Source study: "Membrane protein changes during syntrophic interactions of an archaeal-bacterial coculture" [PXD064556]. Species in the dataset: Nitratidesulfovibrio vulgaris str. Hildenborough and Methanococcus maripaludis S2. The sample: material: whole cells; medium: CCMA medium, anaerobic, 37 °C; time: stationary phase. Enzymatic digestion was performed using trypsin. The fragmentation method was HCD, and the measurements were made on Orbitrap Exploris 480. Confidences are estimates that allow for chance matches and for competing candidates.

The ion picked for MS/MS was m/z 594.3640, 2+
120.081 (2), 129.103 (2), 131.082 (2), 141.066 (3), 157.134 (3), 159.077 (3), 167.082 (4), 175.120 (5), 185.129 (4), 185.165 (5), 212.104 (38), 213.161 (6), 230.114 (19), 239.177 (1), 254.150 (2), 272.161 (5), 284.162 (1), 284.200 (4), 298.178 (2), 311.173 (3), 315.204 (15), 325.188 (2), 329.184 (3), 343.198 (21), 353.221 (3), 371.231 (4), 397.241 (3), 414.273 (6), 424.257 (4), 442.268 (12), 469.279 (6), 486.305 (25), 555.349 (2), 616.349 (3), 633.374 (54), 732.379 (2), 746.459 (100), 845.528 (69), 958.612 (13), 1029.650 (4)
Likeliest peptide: ASALVIFPTIR (prob. 0.99)
Modifications: none
Calculated mass: 1186.7074 Da
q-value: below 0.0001
Organism: Nitratidesulfovibrio vulgaris
Order not shown by the fragments: A1-S2, P8-I10
Peak annotations: y1 at 175.120 | y4 at 486.305 | y5 at 633.374 | y6 at 746.459 | y7 at 845.528 | y8 at 958.612 | y9 at 1029.650 | b2 at 159.077 | b3 at 230.114 | b4 at 343.198 | b5 at 442.268 | b6 at 555.349 | y4-NH3 at 469.279 | y5-NH3 at 616.349 | b2-H2O at 141.066 | b3-H2O at 212.104 | b4-H2O at 325.188 | b5-H2O at 424.257 | a2 at 131.082 | a4 at 315.204 | a5 at 414.273 | int. AL-CO at 157.134 | int. AL at 185.129 | int. LV-CO at 185.165 | int. LV at 213.161 | int. SAL-H2O at 254.150 | int. SAL at 272.161 | int. ALV at 284.200 | int. SALV at 371.231 | Imm-F at 120.081